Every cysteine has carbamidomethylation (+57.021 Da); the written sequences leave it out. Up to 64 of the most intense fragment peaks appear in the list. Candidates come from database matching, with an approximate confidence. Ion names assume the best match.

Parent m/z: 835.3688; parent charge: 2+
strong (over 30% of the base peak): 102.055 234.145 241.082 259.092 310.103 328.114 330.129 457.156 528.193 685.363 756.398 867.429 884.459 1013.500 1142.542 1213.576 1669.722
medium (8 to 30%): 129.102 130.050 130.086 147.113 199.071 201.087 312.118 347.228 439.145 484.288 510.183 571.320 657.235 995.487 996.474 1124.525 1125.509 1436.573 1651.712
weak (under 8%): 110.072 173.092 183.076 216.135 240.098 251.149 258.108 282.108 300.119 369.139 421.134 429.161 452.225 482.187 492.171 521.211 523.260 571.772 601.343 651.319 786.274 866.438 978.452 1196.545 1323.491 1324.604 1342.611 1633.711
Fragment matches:
y1 147.11
y2 234.15
y3 347.23
y4 484.29
y5 571.32
y6 685.36
y7 756.40
y8 884.46
y9 1013.50
y10 1142.54
y10^2 571.77
y11 1213.58
y12 1342.61
b2 199.07
b3 328.11
b4 457.16
b5 528.19
b6 657.24
b7 786.27
y1-H2O 129.10
y1-NH3 130.09
y2-H2O 216.14
y8-NH3 867.43
y9-H2O 995.49
y9-NH3 996.47
y10-H2O 1124.53
y10-NH3 1125.51
y11-NH3 1196.55
y12-H2O 1324.60
b3-H2O 310.10
b4-H2O 439.15
b5-H2O 510.18
a3 300.12
a4 429.16
precursor 1669.72
internal EA-CO 173.09
internal EA-H2O 183.08
internal EA 201.09
internal EQ-H2O 240.10
internal EE-H2O 241.08
internal HL 251.15
internal EQ 258.11
internal EE 259.09
internal EEA-H2O 312.12
internal EEA 330.13
internal NSHL 452.23
imm E 102.06
imm H 110.07
Proposed sequence: (pyro)-QSEEAEEQANSHLSK 0.99
Modifications: cyclisation to pyroglutamate on the N-terminus
Chemical formula: C67H104N20O30
Calculated mass: 1668.7227 Da
Precursor mass error: +0.2 ppm
Intensity explained: 92%
Observed mass: 1668.723 Da
Stretches of unproven order: Q1-S2

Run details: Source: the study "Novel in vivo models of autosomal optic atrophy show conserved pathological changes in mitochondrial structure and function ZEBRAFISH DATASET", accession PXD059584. Sample source (organism): Danio rerio. Conditions of this sample: material: larval heads. The peptides result from digestion with trypsin. The mass spectrometer was Q Exactive. Fragment peaks have been charge-reduced to 1+ wherever their charge could be determined.